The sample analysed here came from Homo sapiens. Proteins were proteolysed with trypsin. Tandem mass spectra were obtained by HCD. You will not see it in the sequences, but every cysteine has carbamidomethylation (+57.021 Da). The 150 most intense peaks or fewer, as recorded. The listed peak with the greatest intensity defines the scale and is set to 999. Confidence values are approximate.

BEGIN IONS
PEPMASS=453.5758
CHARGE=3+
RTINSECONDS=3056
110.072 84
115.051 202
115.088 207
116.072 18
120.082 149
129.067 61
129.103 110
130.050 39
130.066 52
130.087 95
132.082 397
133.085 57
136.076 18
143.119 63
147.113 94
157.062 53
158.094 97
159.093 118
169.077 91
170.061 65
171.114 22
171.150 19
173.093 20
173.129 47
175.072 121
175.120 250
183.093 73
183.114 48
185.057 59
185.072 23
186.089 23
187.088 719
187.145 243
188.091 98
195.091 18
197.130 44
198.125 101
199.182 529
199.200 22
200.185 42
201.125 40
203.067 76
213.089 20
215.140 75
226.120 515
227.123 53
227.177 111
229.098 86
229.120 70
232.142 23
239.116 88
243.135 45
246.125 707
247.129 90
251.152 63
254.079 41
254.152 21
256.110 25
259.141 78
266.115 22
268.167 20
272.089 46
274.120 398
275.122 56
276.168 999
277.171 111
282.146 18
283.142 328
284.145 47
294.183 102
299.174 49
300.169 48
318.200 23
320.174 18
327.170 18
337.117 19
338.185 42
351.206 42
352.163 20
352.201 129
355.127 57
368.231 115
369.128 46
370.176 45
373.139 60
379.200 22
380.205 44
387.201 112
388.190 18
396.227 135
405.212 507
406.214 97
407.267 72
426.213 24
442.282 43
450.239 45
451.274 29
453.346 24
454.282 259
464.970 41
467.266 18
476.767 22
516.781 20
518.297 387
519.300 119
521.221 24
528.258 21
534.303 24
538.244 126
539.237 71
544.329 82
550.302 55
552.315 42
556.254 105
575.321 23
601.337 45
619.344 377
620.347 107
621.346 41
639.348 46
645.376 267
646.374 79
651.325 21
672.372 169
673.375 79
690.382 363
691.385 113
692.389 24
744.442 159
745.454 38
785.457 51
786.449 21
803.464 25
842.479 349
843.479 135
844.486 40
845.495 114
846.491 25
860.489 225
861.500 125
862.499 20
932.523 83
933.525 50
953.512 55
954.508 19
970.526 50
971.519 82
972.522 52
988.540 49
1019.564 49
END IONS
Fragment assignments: 175.120 [y1], 276.168 [y2], 405.212 [y3], 518.297 [y4], 619.344 [y5], 690.382 [y6], 803.464 [y7], 860.489 [y8], 988.540 [y9], 274.120 [b2], 556.254 [b5], 158.094 [y1-NH3], 259.141 [y2-NH3], 387.201 [y3-H2O], 601.337 [y5-H2O], 672.372 [y6-H2O], 785.457 [y7-H2O], 842.479 [y8-H2O], 971.519 [y9-NH3], 534.303 [y10-H2O^2], 256.110 [b2-H2O], 538.244 [b5-H2O], 651.325 [b6-H2O], 246.125 [a2], 528.258 [a5], 143.119 [internal-GL-CO], 171.114 [internal-GL], 173.093 [internal-AT], 186.089 [internal-QG], 187.145 [internal-TL-CO], 197.130 [internal-TL-H2O], 198.125 [internal-PQ-CO], 215.140 [internal-TL], 226.120 [internal-PQ], 243.135 [internal-LE], 283.142 [internal-PQG], 299.174 [internal-QGL], 396.227 [internal-PQGL], 467.266 [internal-PQGLA], 159.093 [imm. W], 227.123 [internal-PQ isotope], 247.129 [a2 isotope], 275.122 [b2 isotope], 277.171 [y2 isotope], 284.145 [internal-PQG isotope], 406.214 [y3 isotope], 519.300 [y4 isotope], 620.347 [y5 isotope], 621.346 [y5 2nd isotope], 673.375 [y6-H2O isotope], 691.385 [y6 isotope], 692.389 [y6 2nd isotope], 843.479 [y8-H2O isotope], 844.486 [y8-H2O 2nd isotope], 861.500 [y8 isotope], 862.499 [y8 2nd isotope], 972.522 [y9-NH3 isotope]
Possible sequences:
  SWPQGLATLETR | 99%
Modified residues: none | Theoretical neutral mass: 1357.6990 Da | Precursor error: +4.8 ppm | Bond coverage: 10 of 11 | From protein: E3 ubiquitin-protein ligase NRDP1 (RNF41, Q9H4P4) | Species: Homo sapiens | Observed mass: 1357.706 Da